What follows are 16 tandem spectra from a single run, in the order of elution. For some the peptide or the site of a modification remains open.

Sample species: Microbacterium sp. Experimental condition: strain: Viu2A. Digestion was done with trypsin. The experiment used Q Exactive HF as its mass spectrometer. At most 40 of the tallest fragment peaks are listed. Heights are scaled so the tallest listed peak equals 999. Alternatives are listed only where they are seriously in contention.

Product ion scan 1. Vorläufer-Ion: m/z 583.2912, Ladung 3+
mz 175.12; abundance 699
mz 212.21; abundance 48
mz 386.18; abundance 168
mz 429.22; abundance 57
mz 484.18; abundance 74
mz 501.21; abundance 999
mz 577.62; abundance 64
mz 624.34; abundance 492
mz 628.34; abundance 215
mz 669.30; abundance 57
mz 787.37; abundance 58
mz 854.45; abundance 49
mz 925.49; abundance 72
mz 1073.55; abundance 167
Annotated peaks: 175.12 -> y1, 628.34 -> y6, 624.34 -> y12^2, 386.18 -> b3, 501.21 -> b4, 669.30 -> b6, 787.37 -> b15^2, 854.45 -> y8-17, 925.49 -> y9-17, 484.18 -> b4-17, 577.62 -> prec-17^3
Leading candidate: RNDDPAHASRPGAIDR
Confidence: 90%
Competing matches: none found
Chemical formula: C70H114N28O25
Share of listed intensity explained: 92%
Neutral mass: 1746.852 Da

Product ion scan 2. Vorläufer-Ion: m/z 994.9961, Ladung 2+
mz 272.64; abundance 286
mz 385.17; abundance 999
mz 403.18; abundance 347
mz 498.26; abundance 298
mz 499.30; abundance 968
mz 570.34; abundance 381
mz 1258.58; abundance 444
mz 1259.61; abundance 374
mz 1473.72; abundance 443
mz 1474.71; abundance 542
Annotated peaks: 499.30 -> y5, 570.34 -> y6, 1258.58 -> y12, 1473.72 -> y14, 403.18 -> b4, 385.17 -> b4-18, 498.26 -> b5-18, 1474.71 -> y14+i
Leading candidate: (+42.01)-STATLSKDDNDTKAPLGGR
Confidence: 90%
Competing matches: none found
Chemical formula: C81H137N25O33
Share of listed intensity explained: 87%
Neutral mass: 1987.978 Da

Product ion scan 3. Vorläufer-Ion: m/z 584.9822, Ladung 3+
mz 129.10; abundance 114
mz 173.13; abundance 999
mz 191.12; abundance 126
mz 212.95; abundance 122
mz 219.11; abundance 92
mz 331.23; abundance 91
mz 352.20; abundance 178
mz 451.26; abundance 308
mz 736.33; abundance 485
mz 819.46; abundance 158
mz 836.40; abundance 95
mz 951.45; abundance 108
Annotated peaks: 736.33 -> y6, 352.20 -> b3, 451.26 -> b4, 819.46 -> b8, 129.10 -> y1-18
Leading candidate: ITHVPTGIVVSMQNEK
Confidence: 90%
Competing matches: none found
Chemical formula: C76H129N21O24S
Share of listed intensity explained: 43%
Neutral mass: 1751.925 Da

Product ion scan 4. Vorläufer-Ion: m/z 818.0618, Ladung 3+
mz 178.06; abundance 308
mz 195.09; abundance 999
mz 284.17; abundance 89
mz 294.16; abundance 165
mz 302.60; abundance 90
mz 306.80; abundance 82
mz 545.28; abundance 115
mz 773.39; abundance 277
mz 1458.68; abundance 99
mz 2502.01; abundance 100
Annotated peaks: 284.17 -> y2, 545.28 -> y4, 773.39 -> y6, 195.09 -> b2, 294.16 -> b3
Leading candidate: GHVETVHSFTNDQNLIDNFHK
Confidence: 90%
Competing matches: none found
Chemical formula: C107H158N32O35
Share of listed intensity explained: 71%
Neutral mass: 2451.164 Da

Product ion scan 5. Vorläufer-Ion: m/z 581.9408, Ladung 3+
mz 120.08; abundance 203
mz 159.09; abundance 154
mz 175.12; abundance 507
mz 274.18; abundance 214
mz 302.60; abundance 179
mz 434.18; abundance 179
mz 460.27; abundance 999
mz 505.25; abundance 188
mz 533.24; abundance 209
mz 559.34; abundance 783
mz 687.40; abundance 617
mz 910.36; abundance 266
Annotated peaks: 175.12 -> y1, 274.18 -> y2, 460.27 -> y3, 559.34 -> y4, 687.40 -> y6, 434.18 -> b4-18, 533.24 -> b5-18, 910.36 -> b8-18, 120.08 -> Imm-F, 159.09 -> Imm-W
Leading candidate: EQGHVFDDEGAVWVR
Confidence: 90%
Competing matches: none found
Chemical formula: C77H110N22O25
Share of listed intensity explained: 92%
Neutral mass: 1742.801 Da

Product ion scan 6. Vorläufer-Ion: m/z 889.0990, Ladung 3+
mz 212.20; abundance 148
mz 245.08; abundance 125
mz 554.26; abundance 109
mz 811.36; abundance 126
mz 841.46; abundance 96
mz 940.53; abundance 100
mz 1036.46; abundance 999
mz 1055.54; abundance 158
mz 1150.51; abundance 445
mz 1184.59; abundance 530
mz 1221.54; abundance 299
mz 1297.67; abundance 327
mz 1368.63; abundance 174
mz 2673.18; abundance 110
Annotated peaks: 554.26 -> y4, 811.36 -> y6, 1036.46 -> y8, 1150.51 -> y9, 1221.54 -> y10, 1368.63 -> y11, 841.46 -> b8, 940.53 -> b9, 1055.54 -> b10, 1184.59 -> b11, 1297.67 -> b12, 245.08 -> internal-DE
Leading candidate: GRIVEQGTVDEIFANPQQEYTDR
Confidence: 90%
Competing matches: none found
Chemical formula: C114H177N33O41
Share of listed intensity explained: 93%
Neutral mass: 2664.275 Da

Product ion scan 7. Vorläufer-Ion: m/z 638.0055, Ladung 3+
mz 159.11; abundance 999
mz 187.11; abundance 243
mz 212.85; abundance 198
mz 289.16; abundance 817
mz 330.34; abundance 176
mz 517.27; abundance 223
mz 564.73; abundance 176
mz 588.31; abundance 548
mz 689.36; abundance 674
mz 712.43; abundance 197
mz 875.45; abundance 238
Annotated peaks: 289.16 -> y3, 517.27 -> y5, 588.31 -> y6, 689.36 -> y7, 875.45 -> y9, 159.11 -> internal-SV-28, 187.11 -> internal-SV
Leading candidate: QLVFHLGNGASVTAIDGGR
Confidence: 90%
Competing matches: none found
Chemical formula: C83H134N26O26
Share of listed intensity explained: 83%
Neutral mass: 1910.995 Da

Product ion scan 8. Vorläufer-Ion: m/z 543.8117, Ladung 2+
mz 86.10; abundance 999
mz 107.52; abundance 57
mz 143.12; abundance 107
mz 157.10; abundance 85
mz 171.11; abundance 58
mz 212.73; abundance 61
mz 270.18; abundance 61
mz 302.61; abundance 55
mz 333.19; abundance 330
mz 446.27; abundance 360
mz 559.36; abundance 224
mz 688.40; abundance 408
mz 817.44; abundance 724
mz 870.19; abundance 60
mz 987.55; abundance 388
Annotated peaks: 333.19 -> y3, 446.27 -> y4, 559.36 -> y5, 688.40 -> y6, 817.44 -> y7, 987.55 -> y9, 157.10 -> b2, 270.18 -> b3, 143.12 -> internal-GI-28, 171.11 -> internal-GI, 86.10 -> Imm-L/I
Leading candidate: VGIEELLGTR
Confidence: 99%
Competing matches: none found
Chemical formula: C47H83N13O16
Share of listed intensity explained: 94%
Neutral mass: 1085.609 Da

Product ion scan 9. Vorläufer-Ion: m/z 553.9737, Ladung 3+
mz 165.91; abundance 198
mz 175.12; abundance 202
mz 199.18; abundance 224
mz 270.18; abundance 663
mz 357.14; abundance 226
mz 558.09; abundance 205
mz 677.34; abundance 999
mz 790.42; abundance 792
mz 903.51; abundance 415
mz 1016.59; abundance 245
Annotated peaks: 175.12 -> y1, 677.34 -> y5, 790.42 -> y6, 903.51 -> y7, 1016.59 -> y8, 357.14 -> b4-18, 270.18 -> internal-LGV
Leading candidate: ESTGLGVLLITHYTR
Confidence: 90%
Competing matches: none found
Chemical formula: C74H122N20O23
Share of listed intensity explained: 85%
Neutral mass: 1658.899 Da

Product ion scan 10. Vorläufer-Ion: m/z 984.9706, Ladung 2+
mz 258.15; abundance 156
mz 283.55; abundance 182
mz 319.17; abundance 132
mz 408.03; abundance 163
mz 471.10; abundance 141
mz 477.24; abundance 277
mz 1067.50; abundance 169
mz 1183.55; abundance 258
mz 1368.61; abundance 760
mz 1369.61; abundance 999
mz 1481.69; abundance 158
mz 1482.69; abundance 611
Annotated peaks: 319.17 -> y3, 477.24 -> y5, 1067.50 -> y10, 1368.61 -> y13, 1481.69 -> y14, 258.15 -> internal-GSL, 1369.61 -> y13+i
Leading candidate: VMGSLLGEDAQDYIASSGR
Confidence: 90%
Competing matches: none found
Chemical formula: C82H133N23O31S
Share of listed intensity explained: 66%
Neutral mass: 1967.927 Da

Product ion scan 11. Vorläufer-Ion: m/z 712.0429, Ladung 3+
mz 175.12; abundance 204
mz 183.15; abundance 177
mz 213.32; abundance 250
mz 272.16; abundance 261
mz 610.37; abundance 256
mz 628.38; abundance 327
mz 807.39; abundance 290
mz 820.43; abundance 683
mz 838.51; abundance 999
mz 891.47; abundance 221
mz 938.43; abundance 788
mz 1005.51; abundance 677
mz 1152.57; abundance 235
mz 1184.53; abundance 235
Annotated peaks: 175.12 -> y1, 807.39 -> y7, 938.43 -> y8, 628.38 -> b6, 838.51 -> b8, 610.37 -> b6-18, 272.16 -> internal-VAT
Leading candidate: RISVATPLLSSAMDTVTESR
Confidence: 90%
Competing matches: none found
Chemical formula: C89H156N26O32S
Share of listed intensity explained: 56%
Neutral mass: 2133.107 Da

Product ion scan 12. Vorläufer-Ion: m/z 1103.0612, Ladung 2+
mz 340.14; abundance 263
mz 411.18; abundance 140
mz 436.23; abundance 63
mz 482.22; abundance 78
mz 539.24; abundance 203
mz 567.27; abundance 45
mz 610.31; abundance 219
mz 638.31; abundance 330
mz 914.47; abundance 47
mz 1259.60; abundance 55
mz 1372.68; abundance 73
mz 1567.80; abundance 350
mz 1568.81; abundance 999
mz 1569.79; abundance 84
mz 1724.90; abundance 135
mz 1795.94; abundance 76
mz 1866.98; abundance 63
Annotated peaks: 914.47 -> y8, 1567.80 -> y15, 340.14 -> b3, 411.18 -> b4, 482.22 -> b5, 539.24 -> b6, 638.31 -> b7, 610.31 -> a7
Leading candidate: AMHAAGVPVLAGTDAYIGSFTR
Confidence: 90%
Competing matches: none found
Chemical formula: C98H153N27O29S
Share of listed intensity explained: 51%
Neutral mass: 2204.108 Da

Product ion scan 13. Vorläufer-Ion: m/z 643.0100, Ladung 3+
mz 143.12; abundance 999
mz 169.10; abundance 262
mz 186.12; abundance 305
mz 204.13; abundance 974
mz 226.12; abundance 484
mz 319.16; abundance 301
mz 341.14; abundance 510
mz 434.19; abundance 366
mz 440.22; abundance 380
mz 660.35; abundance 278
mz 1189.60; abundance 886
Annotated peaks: 204.13 -> y2, 319.16 -> y3, 434.19 -> y4, 660.35 -> y6, 1189.60 -> y11, 186.12 -> y2-18, 143.12 -> a2, 226.12 -> internal-PQ, 341.14 -> internal-PQD, 440.22 -> internal-PQDV
Leading candidate: GLPQDVKPGDFLLIDDGK
Confidence: 90%
Competing matches: none found
Chemical formula: C87H139N21O28
Share of listed intensity explained: 95%
Neutral mass: 1926.008 Da

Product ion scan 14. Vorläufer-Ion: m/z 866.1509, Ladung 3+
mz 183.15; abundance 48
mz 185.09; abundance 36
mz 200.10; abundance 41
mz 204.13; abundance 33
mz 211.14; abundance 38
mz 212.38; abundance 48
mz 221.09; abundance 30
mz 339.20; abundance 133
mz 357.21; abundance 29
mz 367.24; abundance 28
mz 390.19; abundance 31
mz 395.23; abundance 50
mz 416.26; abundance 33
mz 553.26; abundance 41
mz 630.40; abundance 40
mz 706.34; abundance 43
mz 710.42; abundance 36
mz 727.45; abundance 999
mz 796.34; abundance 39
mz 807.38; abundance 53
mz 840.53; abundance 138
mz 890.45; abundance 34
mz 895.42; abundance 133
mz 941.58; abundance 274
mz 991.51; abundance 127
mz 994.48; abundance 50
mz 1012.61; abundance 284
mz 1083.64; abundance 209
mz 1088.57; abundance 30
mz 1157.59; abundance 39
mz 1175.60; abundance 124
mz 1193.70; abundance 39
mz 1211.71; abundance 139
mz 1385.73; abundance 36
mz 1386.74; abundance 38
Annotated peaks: 416.26 -> y4, 630.40 -> y6, 727.45 -> y7, 840.53 -> y8, 941.58 -> y9, 1012.61 -> y10, 1083.64 -> y11, 1211.71 -> y12, 890.45 -> b8, 991.51 -> b9, 1088.57 -> b10, 1175.60 -> b11, 1385.73 -> b13, 710.42 -> y7-17, 1193.70 -> y12-18, 1157.59 -> b11-18, 183.15 -> internal-PI-28, 185.09 -> internal-PS, 200.10 -> internal-QA, 211.14 -> internal-PI, 221.09 -> internal-GY, 339.20 -> internal-PIQ, 357.21 -> internal-IKD, 395.23 -> internal-PSPI, 1386.74 -> b13+i
Leading candidate: AIKDLGYETPSPIQAATIPTLLAGR
Confidence: 99%
Competing matches: none found
Chemical formula: C117H194N30O36
Share of listed intensity explained: 86%
Neutral mass: 2595.431 Da

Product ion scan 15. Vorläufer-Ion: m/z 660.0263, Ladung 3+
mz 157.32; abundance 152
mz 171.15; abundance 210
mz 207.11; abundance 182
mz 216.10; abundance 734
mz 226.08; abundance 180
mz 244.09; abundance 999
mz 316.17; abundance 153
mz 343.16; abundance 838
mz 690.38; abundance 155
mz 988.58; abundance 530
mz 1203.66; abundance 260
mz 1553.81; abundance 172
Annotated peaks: 690.38 -> y6, 988.58 -> y9, 1203.66 -> y11, 244.09 -> b2, 343.16 -> b3, 226.08 -> b2-18, 216.10 -> a2
Leading candidate: NEVVSFVSQGLKDLSISR
Confidence: 90%
Competing matches: none found
Chemical formula: C86H144N24O29
Share of listed intensity explained: 81%
Neutral mass: 1977.057 Da

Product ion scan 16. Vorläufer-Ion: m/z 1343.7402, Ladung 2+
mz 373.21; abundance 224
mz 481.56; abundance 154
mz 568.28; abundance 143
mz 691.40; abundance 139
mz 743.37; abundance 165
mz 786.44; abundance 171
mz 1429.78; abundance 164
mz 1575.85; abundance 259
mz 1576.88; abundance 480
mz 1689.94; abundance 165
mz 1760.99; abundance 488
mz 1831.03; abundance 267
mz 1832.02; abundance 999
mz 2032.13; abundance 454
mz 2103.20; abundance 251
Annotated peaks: 373.21 -> y3, 786.44 -> y7, 1831.03 -> y17, 743.37 -> b8
Leading candidate: SALQNAASIAALFLTTEVVVADKPEK
Confidence: 60%
Competing matches: none found
Neutral mass: 2685.466 Da